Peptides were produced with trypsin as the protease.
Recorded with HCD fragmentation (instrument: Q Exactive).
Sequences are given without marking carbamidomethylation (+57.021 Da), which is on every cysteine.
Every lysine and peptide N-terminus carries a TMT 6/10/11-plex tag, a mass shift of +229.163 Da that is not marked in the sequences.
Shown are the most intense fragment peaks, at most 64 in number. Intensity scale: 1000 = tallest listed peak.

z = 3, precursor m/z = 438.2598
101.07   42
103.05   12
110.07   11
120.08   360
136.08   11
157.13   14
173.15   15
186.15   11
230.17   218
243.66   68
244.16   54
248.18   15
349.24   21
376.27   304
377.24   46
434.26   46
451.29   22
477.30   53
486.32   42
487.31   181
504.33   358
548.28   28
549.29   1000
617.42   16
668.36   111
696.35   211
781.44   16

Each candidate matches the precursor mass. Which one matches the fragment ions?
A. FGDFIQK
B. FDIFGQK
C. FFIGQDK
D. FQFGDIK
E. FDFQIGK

Best fit: A
How many b and y ions does each candidate match? 7 for A, 3 for B, 2 for C, 2 for D and 2 for E.

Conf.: 99%
Ion assignments: 376.27 y1, 504.33 y2, 617.42 y3, 377.24 b1, 434.26 b2, 549.29 b3, 696.35 b4, 486.32 y2-H2O, 487.31 y2-NH3, 244.16 y2-NH3(2+), 349.24 a1, 668.36 a4, 101.07 Imm-Q, 120.08 Imm-F, 230.17 cleaved tag